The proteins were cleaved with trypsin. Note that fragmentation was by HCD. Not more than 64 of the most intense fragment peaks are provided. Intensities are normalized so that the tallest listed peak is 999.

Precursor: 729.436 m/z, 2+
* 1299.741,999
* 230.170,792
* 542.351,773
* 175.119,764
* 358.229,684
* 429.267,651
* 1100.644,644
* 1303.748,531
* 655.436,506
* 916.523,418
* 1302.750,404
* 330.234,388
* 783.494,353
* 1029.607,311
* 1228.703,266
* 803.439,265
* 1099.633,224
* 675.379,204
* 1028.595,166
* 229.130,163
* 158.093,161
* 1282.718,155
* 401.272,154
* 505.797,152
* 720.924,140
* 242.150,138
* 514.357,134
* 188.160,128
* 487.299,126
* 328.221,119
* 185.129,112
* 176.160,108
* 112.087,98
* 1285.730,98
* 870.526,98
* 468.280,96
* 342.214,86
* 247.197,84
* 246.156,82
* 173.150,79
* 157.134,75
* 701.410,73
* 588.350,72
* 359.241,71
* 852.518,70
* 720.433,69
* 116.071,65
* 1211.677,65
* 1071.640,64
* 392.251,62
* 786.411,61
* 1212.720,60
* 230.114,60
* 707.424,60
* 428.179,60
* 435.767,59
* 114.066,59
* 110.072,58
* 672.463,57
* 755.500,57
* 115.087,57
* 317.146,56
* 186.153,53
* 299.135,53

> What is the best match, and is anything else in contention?
[TMT6plex]-QALLQSTGALAR, 0.99

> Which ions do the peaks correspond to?
175.119 (y1) | 246.156 (y2) | 359.241 (y3) | 487.299 (y5) | 588.350 (y6) | 675.379 (y7) | 803.439 (y8) | 916.523 (y9) | 1029.607 (y10) | 1100.644 (y11) | 358.229 (b1) | 429.267 (b2) | 542.351 (b3) | 655.436 (b4) | 783.494 (b5) | 870.526 (b6) | 1028.595 (b8) | 1099.633 (b9) | 1212.720 (b10) | 158.093 (y1-NH3) | 229.130 (y2-NH3) | 342.214 (y3-NH3) | 786.411 (y8-NH3) | 852.518 (b6-H2O) | 330.234 (a1) | 401.272 (a2) | 514.357 (a3) | 755.500 (a5) | 1071.640 (a9) | 720.433 (precursor-H2O++) | 720.924 (precursor-NH3++) | 157.134 (int AL-CO) | 185.129 (int AL) | 230.114 (int TGA) | 242.150 (int LQ) | 299.135 (int QST-H2O) | 317.146 (int QST) | 112.087 (imm R-NH3) | 230.170 (intact tag)

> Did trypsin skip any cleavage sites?
Count: 0.

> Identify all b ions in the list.
b1, b2, b3, b4, b5, b6, b8, b9 and b10.

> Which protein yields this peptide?
RE57978p (Dmel\CG18528, Q9VC87), residues 165 to 176.

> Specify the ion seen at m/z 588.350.
Identity of m/z 588.350: y6 - the last 6 residues (TGALAR), charge 1+.